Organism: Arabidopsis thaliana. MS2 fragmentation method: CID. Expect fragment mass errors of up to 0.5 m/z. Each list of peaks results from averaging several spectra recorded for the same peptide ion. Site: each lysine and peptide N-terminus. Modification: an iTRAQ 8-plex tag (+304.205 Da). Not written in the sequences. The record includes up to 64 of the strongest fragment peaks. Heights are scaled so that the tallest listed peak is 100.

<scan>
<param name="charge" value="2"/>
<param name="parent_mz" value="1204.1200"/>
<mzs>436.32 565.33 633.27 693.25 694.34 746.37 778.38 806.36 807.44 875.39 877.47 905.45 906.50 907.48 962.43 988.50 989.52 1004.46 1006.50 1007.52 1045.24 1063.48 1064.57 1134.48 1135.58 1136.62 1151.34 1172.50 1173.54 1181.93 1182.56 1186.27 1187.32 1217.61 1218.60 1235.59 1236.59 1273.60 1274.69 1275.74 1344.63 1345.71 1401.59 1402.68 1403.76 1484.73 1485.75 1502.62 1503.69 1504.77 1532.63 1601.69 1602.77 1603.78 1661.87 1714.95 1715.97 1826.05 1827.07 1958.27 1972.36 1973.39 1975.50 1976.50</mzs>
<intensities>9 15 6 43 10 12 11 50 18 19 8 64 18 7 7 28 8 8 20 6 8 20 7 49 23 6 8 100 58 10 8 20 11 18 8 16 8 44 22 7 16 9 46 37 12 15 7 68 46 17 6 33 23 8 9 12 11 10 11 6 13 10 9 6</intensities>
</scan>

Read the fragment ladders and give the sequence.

The precursor, m/z 1204.1200 with charge state 2+, has neutral mass 2406.225 Da.

Starting from water plus a proton (19.018), the y series reads from the C-terminus:
y? 633.27: +614.25 = residues left unassigned
y? 746.37: +113.10 = L/I
y? 875.39: +129.02 = E
y? 1004.46: +129.07 = E
y? 1172.50: +168.04 = maybe A + P; order not shown
y? 1273.60: +101.10 = T
y? 1344.63: +71.03 = A
y? 1401.59: +56.96 = G
y? 1502.62: +101.03 = T
y? 1601.69: +99.07 = V
y? 1714.95: +113.26 = L/I
MH+ - last y ion: 692.28 = residues left unassigned

b ladder, starting at 1.007 for a proton, read from the N-terminus:
b1 436.32: +435.31 = M with the terminal +304.21
b2 565.33: +129.01 = E
b3 693.25: +127.92 = Q
b4 806.36: +113.11 = L/I
b5 905.45: +99.09 = V
b6 1006.50: +101.05 = T
b7 1063.48: +56.98 = G
b8 1134.48: +71.00 = A
b9 1235.59: +101.11 = T
b? 1532.63: +297.04 = residues left unassigned
b? 1661.87: +129.24 = E

The steps fix MEQLVTGAT[168.04 Da]EEL[614.25 Da], where a mass stands for residues that they leave open. Each L may be isoleucine.

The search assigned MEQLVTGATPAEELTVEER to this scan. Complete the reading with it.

Gap 168.04 -> PA (168.090)
Gap 614.25 -> TVEER (614.302)
The whole peptide comes to 2406.226 Da, against 2406.225 measured.

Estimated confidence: 99%
Fragment assignments:
- b1, 436.32
- b2, 565.33
- y5, 633.27
- b3, 693.25
- b3 isotope, 694.34
- y6, 746.37
- a4, 778.38
- b4, 806.36
- b4 isotope, 807.44
- y7, 875.39
- a5, 877.47
- b5, 905.45
- b5 isotope, 906.50
- b6-H2O, 988.50
- y8, 1004.46
- b6, 1006.50
- b6 isotope, 1007.52
- b7, 1063.48
- b7 isotope, 1064.57
- b8, 1134.48
- b8 isotope, 1135.58
- y10, 1172.50
- y10 isotope, 1173.54
- b9-H2O, 1217.61
- b9, 1235.59
- b9 isotope, 1236.59
- y11, 1273.60
- y11 isotope, 1274.69
- y12, 1344.63
- y12 isotope, 1345.71
- y13, 1401.59
- y13 isotope, 1402.68
- y14-H2O, 1484.73
- y14-H2O isotope, 1485.75
- y14, 1502.62
- y14 isotope, 1503.69
- b12, 1532.63
- y15, 1601.69
- y15 isotope, 1602.77
- b13, 1661.87
- y16, 1714.95
- y16 isotope, 1715.97